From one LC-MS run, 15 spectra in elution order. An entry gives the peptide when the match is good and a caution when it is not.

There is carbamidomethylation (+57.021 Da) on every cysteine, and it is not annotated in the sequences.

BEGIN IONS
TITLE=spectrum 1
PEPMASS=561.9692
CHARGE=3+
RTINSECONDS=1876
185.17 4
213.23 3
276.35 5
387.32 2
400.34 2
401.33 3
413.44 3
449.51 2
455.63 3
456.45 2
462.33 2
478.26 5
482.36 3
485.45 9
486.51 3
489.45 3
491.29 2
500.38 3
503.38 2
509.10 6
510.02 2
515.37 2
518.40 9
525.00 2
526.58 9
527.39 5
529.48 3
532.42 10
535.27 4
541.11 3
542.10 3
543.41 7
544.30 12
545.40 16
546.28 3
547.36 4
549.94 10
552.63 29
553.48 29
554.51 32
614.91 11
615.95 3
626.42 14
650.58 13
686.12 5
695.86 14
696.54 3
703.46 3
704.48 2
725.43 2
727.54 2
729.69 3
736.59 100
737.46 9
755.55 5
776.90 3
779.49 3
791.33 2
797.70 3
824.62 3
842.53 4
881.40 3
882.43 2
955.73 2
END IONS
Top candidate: unassigned

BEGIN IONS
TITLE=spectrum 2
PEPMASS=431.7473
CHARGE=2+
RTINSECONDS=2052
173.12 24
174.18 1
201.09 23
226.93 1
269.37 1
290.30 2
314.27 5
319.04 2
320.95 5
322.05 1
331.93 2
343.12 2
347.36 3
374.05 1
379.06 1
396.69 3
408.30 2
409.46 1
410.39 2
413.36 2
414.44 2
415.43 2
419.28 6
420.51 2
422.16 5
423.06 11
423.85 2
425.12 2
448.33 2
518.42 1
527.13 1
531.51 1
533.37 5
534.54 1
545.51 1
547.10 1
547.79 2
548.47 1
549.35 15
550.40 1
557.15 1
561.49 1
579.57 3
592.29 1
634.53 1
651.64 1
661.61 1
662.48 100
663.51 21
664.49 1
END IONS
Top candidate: SIITDSVK, unlikely
Fragment assignments: a2 (173.12), b2 (201.09), b3 (314.27), y6++ (331.93), b4 (415.43), prec-H2O++ (423.06), y5 (549.35), y5 isotope (550.40), y6 (662.48), y6 isotope (663.51)

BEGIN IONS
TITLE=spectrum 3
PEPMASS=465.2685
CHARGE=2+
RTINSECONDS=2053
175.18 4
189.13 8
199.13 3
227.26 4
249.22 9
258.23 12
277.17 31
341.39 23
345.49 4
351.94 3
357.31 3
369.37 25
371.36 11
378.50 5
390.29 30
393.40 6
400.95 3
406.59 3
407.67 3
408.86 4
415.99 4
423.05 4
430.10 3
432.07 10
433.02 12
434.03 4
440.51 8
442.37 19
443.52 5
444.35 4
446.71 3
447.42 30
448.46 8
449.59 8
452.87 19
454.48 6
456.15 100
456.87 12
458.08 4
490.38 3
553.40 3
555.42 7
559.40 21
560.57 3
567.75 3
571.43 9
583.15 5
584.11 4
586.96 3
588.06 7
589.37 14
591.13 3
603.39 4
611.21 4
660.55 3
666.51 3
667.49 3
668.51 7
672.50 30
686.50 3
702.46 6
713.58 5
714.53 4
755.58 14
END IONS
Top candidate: SSSLTLPPK, probable
Chemical formula: C41H72N10O14
Theoretical neutral mass: 928.5229 Da
Matched intensity: 32%
Fragment assignments: b2 (175.18), y3 (341.39), b4-H2O (357.31), y7-H2O++ (369.37), prec-H2O++ (456.15), y5 (555.42), b6-H2O (571.43), b6 (589.37), b7 (686.50), y7 (755.58)

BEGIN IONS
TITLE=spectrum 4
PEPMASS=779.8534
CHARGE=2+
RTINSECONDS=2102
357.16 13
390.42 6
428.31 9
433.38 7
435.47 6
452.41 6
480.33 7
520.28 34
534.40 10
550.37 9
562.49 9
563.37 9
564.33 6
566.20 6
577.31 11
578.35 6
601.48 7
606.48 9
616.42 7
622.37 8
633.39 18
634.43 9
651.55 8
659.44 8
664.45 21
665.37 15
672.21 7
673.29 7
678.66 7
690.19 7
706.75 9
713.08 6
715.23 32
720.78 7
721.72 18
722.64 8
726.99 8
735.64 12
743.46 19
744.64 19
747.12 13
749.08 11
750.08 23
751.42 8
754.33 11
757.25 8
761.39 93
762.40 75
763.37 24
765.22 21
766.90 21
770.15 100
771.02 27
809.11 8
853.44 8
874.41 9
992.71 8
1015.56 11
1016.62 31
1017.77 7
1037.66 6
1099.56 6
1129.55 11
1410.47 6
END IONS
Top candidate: unassigned

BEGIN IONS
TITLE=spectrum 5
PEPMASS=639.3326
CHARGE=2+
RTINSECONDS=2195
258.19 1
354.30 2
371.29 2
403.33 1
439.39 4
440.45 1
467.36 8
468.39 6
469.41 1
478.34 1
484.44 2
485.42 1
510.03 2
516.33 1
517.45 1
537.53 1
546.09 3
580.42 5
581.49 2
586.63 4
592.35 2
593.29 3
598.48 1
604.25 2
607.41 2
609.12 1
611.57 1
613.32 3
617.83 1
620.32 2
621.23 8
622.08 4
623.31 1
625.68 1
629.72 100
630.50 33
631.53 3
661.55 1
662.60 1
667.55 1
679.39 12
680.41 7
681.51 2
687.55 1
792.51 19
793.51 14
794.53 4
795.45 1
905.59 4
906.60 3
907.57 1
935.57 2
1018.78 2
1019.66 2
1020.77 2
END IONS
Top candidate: no peptide assigned

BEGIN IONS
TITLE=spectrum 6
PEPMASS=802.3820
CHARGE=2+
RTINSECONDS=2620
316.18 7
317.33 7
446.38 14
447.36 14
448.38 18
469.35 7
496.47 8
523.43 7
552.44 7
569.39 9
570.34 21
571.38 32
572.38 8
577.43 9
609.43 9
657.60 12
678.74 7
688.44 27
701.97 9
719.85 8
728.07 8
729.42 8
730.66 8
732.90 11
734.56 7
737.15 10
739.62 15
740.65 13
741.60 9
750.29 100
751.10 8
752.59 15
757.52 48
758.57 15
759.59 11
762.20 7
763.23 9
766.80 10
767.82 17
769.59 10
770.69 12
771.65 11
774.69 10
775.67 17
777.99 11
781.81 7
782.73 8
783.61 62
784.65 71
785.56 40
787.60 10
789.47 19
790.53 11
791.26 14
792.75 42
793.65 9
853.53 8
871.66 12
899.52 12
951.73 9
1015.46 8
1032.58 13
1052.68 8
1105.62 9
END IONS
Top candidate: unassigned

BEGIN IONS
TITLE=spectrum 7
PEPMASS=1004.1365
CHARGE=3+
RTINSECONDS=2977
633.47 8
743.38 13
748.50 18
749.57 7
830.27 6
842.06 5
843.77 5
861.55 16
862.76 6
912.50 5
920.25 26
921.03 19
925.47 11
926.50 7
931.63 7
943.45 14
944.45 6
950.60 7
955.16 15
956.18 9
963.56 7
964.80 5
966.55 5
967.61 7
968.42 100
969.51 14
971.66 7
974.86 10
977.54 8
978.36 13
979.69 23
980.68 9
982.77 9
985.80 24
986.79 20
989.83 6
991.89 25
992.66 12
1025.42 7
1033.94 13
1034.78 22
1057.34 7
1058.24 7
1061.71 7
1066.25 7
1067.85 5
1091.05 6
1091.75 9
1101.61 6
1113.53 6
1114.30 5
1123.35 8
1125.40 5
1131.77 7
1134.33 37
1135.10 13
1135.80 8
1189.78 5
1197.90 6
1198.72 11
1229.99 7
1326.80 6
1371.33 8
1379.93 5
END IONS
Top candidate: no peptide assigned

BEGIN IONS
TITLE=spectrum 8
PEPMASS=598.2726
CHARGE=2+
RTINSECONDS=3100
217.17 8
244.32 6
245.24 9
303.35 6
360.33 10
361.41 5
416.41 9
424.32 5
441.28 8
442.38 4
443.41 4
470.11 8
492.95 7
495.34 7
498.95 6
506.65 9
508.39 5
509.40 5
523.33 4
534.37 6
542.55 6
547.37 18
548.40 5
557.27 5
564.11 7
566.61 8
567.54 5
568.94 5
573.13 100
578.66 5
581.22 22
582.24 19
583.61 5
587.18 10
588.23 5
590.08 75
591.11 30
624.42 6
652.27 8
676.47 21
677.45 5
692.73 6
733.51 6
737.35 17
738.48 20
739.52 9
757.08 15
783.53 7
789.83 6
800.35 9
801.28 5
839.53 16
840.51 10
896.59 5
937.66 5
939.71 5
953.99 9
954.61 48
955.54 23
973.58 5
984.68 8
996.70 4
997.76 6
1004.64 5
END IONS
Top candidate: EETVNDFWR, possible
Fragment assignments: b3 or y5-H2O++ (360.33), b4-H2O (441.28), y3 (508.39), b5 (573.13), y5 (737.35)

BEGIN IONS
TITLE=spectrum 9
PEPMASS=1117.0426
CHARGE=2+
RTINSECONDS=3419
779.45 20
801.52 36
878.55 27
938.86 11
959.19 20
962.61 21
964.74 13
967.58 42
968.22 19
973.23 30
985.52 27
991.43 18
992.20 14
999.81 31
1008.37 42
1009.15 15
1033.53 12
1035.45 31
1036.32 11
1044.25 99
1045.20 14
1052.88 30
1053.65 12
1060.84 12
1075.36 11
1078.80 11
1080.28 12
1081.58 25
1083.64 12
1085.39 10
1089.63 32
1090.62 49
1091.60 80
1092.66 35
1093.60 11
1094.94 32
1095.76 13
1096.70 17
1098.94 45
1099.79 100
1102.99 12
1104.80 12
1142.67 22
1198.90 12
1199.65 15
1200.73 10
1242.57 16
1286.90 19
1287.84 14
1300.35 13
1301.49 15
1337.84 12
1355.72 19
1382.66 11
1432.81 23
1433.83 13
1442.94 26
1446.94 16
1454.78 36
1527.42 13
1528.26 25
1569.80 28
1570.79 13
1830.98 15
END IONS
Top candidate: unidentified

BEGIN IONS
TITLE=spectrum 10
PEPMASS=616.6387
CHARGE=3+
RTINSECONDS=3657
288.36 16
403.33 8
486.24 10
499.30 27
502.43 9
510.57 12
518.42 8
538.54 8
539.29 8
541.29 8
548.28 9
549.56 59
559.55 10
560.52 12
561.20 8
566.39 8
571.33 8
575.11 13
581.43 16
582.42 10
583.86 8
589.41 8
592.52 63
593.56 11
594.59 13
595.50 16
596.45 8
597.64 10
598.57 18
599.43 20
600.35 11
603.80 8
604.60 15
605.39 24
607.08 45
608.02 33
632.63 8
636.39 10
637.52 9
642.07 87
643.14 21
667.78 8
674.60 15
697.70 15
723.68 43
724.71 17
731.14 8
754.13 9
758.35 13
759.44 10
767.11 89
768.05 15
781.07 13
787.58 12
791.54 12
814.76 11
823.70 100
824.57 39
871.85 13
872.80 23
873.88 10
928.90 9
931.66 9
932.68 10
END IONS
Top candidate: AMLSYVWPEDRPDLR, probable
Chemical formula: C83H126N22O24S
Theoretical neutral mass: 1846.9036 Da
Matched intensity: 42%
Fragment assignments: y3 or b4 (403.33), y8++ (499.30), b9++ (539.29), b5-H2O (548.28), y13+++ (549.56), b5 (566.39), y9++ (592.52), y10++ (642.07), y11++ or b12++ (723.68), y12++ (767.11), b13++ (781.07), y13++ (823.70)

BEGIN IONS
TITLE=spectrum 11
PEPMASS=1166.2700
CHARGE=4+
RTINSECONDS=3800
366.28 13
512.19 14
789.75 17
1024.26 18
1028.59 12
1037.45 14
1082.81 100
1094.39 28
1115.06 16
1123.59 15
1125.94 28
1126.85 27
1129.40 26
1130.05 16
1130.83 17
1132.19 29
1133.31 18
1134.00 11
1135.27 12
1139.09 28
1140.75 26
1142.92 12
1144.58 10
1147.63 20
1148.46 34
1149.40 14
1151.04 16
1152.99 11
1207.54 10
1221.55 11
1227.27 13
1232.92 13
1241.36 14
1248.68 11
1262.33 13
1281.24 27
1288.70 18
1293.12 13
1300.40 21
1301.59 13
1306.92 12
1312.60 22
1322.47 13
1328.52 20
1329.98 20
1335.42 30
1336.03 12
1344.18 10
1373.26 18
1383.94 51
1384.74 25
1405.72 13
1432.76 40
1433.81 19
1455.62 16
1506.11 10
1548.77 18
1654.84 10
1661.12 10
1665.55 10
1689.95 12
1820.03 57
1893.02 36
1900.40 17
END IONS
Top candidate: unknown

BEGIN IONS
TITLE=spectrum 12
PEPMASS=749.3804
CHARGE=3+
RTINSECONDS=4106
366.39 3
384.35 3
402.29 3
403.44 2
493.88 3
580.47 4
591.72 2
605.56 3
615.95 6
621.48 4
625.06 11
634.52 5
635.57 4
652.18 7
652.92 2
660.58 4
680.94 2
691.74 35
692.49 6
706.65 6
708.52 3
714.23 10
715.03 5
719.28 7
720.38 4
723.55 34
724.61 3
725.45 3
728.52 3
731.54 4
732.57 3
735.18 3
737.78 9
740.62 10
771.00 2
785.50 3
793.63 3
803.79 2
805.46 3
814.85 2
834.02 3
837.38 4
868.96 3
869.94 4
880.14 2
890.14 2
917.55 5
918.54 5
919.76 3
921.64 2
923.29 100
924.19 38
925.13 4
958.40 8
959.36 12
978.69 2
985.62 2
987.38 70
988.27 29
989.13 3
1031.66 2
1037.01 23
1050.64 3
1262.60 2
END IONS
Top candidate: no peptide assigned

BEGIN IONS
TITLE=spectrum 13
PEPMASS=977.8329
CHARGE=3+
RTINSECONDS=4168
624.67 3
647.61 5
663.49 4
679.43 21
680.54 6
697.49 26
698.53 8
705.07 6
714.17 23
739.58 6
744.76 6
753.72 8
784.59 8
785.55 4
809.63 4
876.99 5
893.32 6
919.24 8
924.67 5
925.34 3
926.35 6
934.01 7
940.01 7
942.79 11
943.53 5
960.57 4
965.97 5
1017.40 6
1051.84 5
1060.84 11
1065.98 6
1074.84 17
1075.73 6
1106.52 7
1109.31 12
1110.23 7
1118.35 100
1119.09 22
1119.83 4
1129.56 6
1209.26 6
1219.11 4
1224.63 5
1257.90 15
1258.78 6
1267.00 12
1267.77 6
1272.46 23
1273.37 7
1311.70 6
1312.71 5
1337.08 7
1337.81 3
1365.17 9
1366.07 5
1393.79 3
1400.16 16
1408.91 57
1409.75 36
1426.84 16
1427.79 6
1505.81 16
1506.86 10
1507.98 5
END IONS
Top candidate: GTQLPTVSPSPPVMIPTVPHTEYIEGSP, probable
Chemical formula: C132H207N31O42S
Theoretical neutral mass: 2930.4736 Da
Matched intensity: 61%
Fragment assignments: b7-H2O (679.43), b7 (697.49), b7 isotope (698.53), y13++ (714.17), b8 (784.59), b8 isotope (785.55), b21-H2O++ (1060.84), y20++ (1074.84), y21-H2O++ (1109.31), y21++ (1118.35), y10 (1129.56), y24-H2O++ (1257.90), y24++ (1267.00), b24++ (1272.46), y12-H2O (1311.70), y12-H2O isotope (1312.71), b26++ (1365.17), b27-H2O++ or b27-NH3++ (1400.16), b27++ (1408.91), y13 (1426.84), y13 isotope (1427.79), b15 (1505.81), b15 isotope (1506.86)

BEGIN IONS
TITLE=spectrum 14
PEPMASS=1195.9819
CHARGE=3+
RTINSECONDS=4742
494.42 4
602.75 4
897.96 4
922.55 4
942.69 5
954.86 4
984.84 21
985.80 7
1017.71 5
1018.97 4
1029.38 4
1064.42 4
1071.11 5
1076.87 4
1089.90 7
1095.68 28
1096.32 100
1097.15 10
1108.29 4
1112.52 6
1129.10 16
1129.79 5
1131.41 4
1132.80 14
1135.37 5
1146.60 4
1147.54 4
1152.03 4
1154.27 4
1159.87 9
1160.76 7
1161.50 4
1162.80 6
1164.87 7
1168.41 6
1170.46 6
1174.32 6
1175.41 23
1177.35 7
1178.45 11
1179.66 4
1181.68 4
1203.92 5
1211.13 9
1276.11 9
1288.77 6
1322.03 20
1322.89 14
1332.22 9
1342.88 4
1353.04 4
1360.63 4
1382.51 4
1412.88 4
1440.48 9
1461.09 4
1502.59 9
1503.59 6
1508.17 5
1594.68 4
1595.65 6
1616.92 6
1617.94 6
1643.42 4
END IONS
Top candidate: not identified

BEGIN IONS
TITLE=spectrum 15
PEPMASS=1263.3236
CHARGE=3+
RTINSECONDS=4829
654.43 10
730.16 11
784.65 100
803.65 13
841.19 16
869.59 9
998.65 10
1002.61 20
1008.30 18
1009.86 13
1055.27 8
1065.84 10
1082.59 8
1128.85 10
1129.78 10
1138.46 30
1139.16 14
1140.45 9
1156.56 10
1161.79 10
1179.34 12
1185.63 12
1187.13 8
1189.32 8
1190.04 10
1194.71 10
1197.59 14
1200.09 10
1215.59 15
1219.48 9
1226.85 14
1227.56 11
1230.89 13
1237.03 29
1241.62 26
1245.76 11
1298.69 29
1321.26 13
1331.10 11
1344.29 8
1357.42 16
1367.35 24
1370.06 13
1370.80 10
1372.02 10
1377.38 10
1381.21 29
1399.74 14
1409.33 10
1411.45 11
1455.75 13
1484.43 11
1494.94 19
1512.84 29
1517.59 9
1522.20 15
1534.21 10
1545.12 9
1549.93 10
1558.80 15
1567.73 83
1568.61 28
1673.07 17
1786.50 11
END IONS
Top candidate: EGSVAPLPLYTSPSLPNITLGLPATGPAAGAAGQQDAER, probable
Chemical formula: C166H267N45O56
Theoretical neutral mass: 3786.9428 Da
Matched intensity: 43%
Fragment assignments: b7 (654.43), y17++ (784.65), y18++ (841.19), y19++ (869.59), y10 (1002.61), b12 (1215.59), y13 (1241.62), b25++ (1245.76), y14 (1298.69), y29++ (1381.21), y15 or b14 (1399.74), b32-H2O++ (1484.43), b15 (1512.84), y17 (1567.73), y17 isotope (1568.61), y34++ (1673.07)

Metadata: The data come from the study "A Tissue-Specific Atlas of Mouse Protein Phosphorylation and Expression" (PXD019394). The sample material stems from Mus musculus. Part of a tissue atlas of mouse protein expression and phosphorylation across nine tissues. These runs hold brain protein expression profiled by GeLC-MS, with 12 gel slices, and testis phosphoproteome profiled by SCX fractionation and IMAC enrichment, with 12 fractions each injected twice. Conditions of this sample: run type: fraction series; material: brain; extract: whole proteome, in-gel tryptic digest; fraction: 4. Enzymatic digestion was performed using trypsin. Fragmentation was carried out by CID, with LTQ Orbitrap as the instrument. Fragment tolerance: 0.5 m/z.